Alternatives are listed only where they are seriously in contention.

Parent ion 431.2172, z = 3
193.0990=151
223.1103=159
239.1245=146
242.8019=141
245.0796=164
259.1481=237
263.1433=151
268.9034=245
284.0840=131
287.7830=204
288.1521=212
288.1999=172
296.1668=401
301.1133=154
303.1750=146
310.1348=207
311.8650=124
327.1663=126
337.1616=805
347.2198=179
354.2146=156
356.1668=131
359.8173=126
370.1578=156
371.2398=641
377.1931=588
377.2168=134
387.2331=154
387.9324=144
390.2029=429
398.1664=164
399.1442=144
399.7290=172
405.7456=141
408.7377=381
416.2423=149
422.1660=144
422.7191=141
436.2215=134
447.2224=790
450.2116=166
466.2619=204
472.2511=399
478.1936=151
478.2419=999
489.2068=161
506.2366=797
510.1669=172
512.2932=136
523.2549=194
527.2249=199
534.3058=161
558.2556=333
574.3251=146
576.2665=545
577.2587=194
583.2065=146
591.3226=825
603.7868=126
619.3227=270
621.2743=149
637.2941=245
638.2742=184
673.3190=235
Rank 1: GYREIPEGNEK
Estimated probability: 0.98
Mods: none | Elemental formula: C55H86N16O20 | Monoisotopic mass: 1290.6204 Da | Error: +7.2 ppm | Share of listed intensity explained: 39% | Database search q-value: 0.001 | Residues the ladder does not order: G1-R3, N9-K11
Ion assignments:
- 390.2029: y3
- 447.2224: y4
- 576.2665: y5
- 673.3190: y6
- 337.1616: y6(2+)
- 377.1931: b3
- 506.2366: b4
- 619.3227: b5
- 558.2556: y5-H2O
- 489.2068: b4-NH3
- 193.0990: a2
- 478.2419: a4
- 301.1133: int. EGN
- 398.1664: int. PEGN

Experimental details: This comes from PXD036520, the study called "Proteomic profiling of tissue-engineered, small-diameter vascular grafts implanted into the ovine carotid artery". The sample material stems from Ovis aries. Digestion protease: trypsin. The mass spectrometer was timsTOF Pro.